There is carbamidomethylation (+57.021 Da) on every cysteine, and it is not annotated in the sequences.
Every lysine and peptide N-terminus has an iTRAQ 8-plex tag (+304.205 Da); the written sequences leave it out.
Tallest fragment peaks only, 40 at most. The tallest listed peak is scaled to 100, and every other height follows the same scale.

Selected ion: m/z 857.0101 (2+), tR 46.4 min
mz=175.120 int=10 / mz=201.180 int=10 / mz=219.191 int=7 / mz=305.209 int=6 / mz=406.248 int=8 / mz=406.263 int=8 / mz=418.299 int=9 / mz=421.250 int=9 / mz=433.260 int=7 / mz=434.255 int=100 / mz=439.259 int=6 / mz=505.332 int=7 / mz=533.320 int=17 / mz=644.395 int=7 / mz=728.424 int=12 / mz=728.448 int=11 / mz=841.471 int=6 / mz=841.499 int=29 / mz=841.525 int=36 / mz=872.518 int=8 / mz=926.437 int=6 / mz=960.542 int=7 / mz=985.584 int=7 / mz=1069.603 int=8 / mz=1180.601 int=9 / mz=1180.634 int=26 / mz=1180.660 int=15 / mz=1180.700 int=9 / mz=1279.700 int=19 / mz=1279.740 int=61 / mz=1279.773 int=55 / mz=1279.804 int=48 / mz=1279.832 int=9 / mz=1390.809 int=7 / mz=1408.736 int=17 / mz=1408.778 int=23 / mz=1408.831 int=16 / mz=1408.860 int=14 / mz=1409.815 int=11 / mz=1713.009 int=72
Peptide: EPILDLPLETIR
Match probability: 90%
Precursor mass error: +1.7 ppm | Share of listed intensity explained: 43% | Backbone bonds with an ion: 5 of 11 | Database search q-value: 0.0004 | From protein: phosphoinositide 5-phosphatase (INPP5B, A0ABI8AL68) | Observed mass: 1712.006 Da | Order not shown by the fragments: P2-I3, L4-D5, P7-I11
Peaks accounted for: 175.120: y(1); 728.424: y(6); 841.525: y(7); 1279.773: y(11); 434.255: b(1); 644.395: b(3); 872.518: b(5); 985.584: b(6); 406.263: a(1); 1713.009: prec; 439.259: internal-PILD

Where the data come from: organism=Felis catus. Sample conditions: time: 7 days post-infection. The protease here was trypsin. MS/MS acquired on TripleTOF 5600.